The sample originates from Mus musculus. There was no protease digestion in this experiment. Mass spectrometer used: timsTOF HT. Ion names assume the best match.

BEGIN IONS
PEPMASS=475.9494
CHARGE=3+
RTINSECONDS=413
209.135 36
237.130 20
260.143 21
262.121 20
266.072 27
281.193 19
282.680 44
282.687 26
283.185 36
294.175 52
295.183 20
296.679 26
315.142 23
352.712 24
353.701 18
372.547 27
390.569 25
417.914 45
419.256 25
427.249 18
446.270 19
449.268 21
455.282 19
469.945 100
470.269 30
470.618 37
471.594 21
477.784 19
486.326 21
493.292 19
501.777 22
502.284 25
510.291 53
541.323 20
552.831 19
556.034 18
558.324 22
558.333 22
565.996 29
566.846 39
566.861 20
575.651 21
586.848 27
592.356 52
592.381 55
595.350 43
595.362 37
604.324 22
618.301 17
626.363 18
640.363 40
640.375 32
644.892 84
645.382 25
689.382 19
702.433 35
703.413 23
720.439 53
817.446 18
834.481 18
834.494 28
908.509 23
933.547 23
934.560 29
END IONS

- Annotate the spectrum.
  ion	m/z
precursor-H2O^3+	469.95
y12^2+	644.89
y5	592.38
y6	720.44
b10^2+	510.29
b6	592.36
b12^2+	640.36
y10^2+	566.85
y11^2+	595.36
precursor-NH3^3+	470.27
y11-NH3^2+	586.85
b6^2+	296.68
y6-NH3	703.41
y8	933.55
b10-NH3^2+	501.78
b11-NH3^2+	558.32
y10-NH3^2+	558.33
b2	237.13
b5	493.29
b7-NH3	689.38
b8-NH3	817.45
b7^2+	353.70
y7	834.48

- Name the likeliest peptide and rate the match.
  HVGKAVNQGKIFK (near certain, 99%)